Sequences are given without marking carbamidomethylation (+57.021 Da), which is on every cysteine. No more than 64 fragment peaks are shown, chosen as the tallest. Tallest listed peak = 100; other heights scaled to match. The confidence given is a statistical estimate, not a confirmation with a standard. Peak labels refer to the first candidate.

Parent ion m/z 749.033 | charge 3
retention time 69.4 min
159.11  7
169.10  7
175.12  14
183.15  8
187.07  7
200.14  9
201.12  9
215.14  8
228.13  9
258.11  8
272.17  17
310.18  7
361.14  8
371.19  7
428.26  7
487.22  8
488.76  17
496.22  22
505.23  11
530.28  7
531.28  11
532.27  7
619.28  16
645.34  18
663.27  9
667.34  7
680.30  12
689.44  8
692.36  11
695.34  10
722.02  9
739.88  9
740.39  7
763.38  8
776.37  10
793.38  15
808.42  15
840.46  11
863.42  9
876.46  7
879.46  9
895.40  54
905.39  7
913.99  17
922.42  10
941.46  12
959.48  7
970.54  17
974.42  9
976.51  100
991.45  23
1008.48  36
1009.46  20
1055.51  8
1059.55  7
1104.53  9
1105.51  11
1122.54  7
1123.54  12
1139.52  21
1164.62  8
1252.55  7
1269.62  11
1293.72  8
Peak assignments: y2 = 310.18 | y5 = 695.34 | y6 = 808.42 | y7 = 879.46 | y8 = 976.51 | y8(2+) = 488.76 | y9 = 1123.54 | b6 = 680.30 | b7 = 793.38 | b8 = 922.42 | b9 = 1009.46 | b9(2+) = 505.23 | b10 = 1122.54 | y8-17 = 959.48 | y9-64 = 1059.55 | b6-17 = 663.27 | b8-17 = 905.39 | b9-18 = 991.45 | b9-18(2+) = 496.22 | b10-18 = 1104.53 | b10-17 = 1105.51 | b11-17 = 1252.55 | internal-PA = 169.10 | internal-AD = 187.07 | internal-SL = 201.12 | internal-QE = 258.11 | internal-PAIQQE = 667.34
Top candidate: QADHDLIESLM(ox)PAIQQEYK
Conf.: firm
Elemental formula: C97H153N25O34S | Calculated mass: 2244.0732 Da | Intensity explained: 46% | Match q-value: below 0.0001 | Protein match: V-type proton ATPase subunit E (100115358, A0A7M7GG68) | Residues: 138-156 | Species: Nasonia vitripennis | Measured neutral mass: 2244.077 Da | Order not fixed by the main ion series: Q1-L6, Q15-E17, Y18-K19

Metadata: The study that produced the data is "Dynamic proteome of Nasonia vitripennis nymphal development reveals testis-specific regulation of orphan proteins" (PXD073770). Sample source (organism): Nasonia vitripennis. Cleavage enzyme: trypsin. MS/MS acquired on Q Exactive HF.